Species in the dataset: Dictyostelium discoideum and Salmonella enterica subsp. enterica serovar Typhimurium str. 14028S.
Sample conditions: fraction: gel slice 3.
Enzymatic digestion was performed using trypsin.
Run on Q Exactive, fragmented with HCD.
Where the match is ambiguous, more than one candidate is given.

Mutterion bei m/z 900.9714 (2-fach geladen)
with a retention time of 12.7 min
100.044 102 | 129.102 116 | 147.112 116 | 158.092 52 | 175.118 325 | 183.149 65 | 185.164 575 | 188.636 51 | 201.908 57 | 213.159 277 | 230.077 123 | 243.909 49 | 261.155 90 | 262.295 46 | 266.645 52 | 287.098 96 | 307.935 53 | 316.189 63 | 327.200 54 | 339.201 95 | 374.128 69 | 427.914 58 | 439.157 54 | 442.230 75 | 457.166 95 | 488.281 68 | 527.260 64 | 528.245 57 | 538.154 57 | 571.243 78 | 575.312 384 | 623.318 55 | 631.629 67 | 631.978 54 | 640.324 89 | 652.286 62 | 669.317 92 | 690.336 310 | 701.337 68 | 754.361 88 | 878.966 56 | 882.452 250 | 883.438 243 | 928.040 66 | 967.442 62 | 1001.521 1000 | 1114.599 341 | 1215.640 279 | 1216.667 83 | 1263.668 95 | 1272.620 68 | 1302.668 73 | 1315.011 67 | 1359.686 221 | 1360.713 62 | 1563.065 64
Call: LVNDGSTITPIDSNLNK
Confidence in the match: 99%
Modified residues: none
Calculated mass: 1799.9265 Da
Cleavages seen: 12 of 16
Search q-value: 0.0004
Source protein: Uncharacterized protein (DDB_G0287833, Q54JR7)
Position in protein: 408-424
Neutral mass: 1799.928 Da
Order not shown by the fragments: L1-V2, T9-I11, N14-L15
Peaks accounted for:
y9: 1001.521
a2: 185.164
y5: 575.312
y10: 1114.599
y6: 690.336
y11: 1215.640
b2: 213.159
y8-H2O: 882.452
b9-H2O: 883.438
y13: 1359.686
ND internal: 230.077
y1: 147.112
y1-H2O: 129.102
NDG internal: 287.098
b7-H2O: 669.317
y2: 261.155
PIDSNL internal: 640.324
b4: 442.230
y12: 1302.668
NDGS internal: 374.128
y4: 488.281
b3: 327.200